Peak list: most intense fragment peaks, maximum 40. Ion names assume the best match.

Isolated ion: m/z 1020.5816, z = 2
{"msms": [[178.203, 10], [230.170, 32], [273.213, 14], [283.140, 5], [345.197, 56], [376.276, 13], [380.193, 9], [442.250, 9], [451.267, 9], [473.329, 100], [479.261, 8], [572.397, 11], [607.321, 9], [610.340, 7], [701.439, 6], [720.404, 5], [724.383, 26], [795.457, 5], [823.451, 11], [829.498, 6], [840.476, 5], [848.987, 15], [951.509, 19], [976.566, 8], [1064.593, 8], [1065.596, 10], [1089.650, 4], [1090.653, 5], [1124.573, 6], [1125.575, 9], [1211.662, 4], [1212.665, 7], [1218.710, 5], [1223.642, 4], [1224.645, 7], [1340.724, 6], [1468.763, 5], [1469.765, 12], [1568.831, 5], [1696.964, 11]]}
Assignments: 473.329 is y2; 345.197 is b1; 230.170 is intact tag; 724.383 is b5; 951.509 is b7; 376.276 is y1; 823.451 is b6; 572.397 is y3; 1065.596 is b8+i; 442.250 is b2; 380.193 is int(PPAN); 607.321 is int(PPANVQ); 1064.593 is b8; 479.261 is int(PPANV); 976.566 is y6; 610.340 is b4; 829.498 is y5; 701.439 is y4; 795.457 is a6; 1468.763 is b11; 1090.653 is y7+i; 283.140 is int(PAN); 1211.662 is b9; 1089.650 is y7
Peptide matches:
1) (tmt)-DPPANVQLFQEVPK(tmt): 99%
Mods: a TMT 6/10/11-plex tag on the N-terminus and a TMT 6/10/11-plex tag on K14 | Formula: C88[13C]8H152N20[15N]2O26 | Calculated monoisotopic mass: 2039.1457 Da | Explained intensity: 74% | Bond coverage: 12 of 13 | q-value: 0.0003 | Protein's organism: Mus musculus | Order not fixed by the main ion series: P3-A4

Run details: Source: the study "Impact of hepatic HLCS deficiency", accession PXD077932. The sample analysed here came from Mus musculus. Recorded for this sample: run type: fraction series; material: liver; genotype: Hlcs floxed; time: 24 h fasted; tmt mix: eGFP-injected control and iCre-injected Hlcs liver knockout; fraction: 3. The enzyme used for digestion was trypsin. Data were collected with HCD fragmentation on Orbitrap Fusion Lumos.